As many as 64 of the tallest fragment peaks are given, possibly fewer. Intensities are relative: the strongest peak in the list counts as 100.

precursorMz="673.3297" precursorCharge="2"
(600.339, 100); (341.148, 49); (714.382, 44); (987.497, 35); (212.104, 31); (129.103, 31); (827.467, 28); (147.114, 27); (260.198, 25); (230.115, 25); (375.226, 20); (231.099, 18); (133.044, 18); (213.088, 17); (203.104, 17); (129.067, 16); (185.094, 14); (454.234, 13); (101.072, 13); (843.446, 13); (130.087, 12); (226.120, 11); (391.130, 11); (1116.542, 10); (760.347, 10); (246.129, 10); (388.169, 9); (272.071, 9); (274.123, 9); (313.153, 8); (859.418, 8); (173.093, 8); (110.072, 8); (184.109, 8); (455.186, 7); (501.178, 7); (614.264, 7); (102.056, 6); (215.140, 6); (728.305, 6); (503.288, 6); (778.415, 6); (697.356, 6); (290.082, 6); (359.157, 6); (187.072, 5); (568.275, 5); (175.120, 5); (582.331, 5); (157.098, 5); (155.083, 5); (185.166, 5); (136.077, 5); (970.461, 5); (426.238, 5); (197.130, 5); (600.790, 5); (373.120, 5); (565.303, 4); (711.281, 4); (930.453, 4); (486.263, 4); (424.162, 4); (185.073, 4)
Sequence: GATEC[Carbamidomethyl]LNPQDLK [99%]
Mods: carbamidomethylation on C5 | Monoisotopic mass: 1344.6344 Da | Mass error: +7.8 ppm | Matched intensity: 82% | Bond coverage: 10 of 11 | Source protein: Alcohol dehydrogenase 6 (ADH6, P28332) | Order taken from the database: G1-A2
Assignments:
147.11	y1
260.20	y2
375.23	y3
503.29	y4
600.34	y5
714.38	y6
827.47	y7
987.50	y8
1116.54	y9
129.07	b2
230.12	b3
359.16	b4
129.10	y1-H2O
130.09	y1-NH3
486.26	y4-NH3
582.33	y5-H2O
697.36	y6-NH3
600.79	y10-NH3(2+)
212.10	b3-H2O
341.15	b4-H2O
501.18	b5-H2O
614.26	b6-H2O
728.31	b7-H2O
101.07	a2
155.08	internal AT-H2O
173.09	internal AT
203.10	internal TE-CO
213.09	internal TE-H2O
226.12	internal PQ
231.10	internal TE
246.13	internal C[Carbamidomethyl]L-CO
272.07	internal EC[Carbamidomethyl]-H2O
274.12	internal C[Carbamidomethyl]L
290.08	internal EC[Carbamidomethyl]
373.12	internal TEC[Carbamidomethyl]-H2O
388.17	internal C[Carbamidomethyl]LN
391.13	internal TEC[Carbamidomethyl]
454.23	internal PQDL
102.06	E immonium
133.04	C(cam) immonium

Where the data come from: In terms of species, the sample is from Homo sapiens. Fragmentation by HCD.